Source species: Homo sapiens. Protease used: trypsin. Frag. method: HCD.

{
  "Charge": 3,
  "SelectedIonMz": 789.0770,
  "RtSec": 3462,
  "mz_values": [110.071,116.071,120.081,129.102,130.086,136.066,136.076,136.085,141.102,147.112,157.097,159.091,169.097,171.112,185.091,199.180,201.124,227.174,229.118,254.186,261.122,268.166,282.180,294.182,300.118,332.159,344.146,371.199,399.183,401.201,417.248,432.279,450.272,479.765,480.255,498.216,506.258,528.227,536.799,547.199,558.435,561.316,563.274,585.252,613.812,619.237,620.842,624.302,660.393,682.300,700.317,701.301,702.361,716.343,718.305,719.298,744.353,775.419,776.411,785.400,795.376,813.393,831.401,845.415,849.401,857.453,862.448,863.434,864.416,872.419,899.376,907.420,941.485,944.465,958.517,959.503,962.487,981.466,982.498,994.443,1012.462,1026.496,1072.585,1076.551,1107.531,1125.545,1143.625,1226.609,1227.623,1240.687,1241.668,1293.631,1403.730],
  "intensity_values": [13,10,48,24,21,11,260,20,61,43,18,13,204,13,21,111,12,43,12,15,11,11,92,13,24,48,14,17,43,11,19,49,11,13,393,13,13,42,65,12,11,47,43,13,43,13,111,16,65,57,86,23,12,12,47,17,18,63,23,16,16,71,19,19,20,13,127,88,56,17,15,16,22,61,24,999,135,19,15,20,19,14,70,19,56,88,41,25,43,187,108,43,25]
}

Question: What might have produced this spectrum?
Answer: LLSSAFDEVYPALPSDVQ[Deamidated]TAIK, probability 0.99

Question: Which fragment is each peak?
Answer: 959.503 (y9), 480.255 (y9 2+), 136.076 (immonium Y), 169.097 (PA internal), 1240.687 (y12), 962.487 (b9), 862.448 (y8), 199.180 (a2), 620.842 (y12 2+), 282.180 (PAL internal), 1125.545 (b10), 1072.585 (y10), 536.799 (y10 2+), 660.393 (y6), 775.419 (y7), 944.465 (b9-H2O), 141.102 (PA-CO internal), 1107.531 (b10-H2O), 432.279 (y4), 332.159 (YPA internal), 120.081 (immonium F), 561.316 (y5), 227.174 (b2), 147.112 (y1), 399.183 (PSDV internal), 1293.631 (b12), 528.227 (PSDVQ[Deamidated] internal), 1143.625 (y11), 1403.730 (y13), 300.118 (PSD internal), 129.102 (y1-H2O), 941.485 (y9-H2O), 130.086 (y1-NH3), 185.091 (PS internal), 157.097 (PS-CO internal), 344.146 (DEV internal), 1026.496 (y19 2+), 201.124 (LS internal), 229.118 (EV internal), 401.201 (VQ[Deamidated]TA internal), 261.122 (YP internal)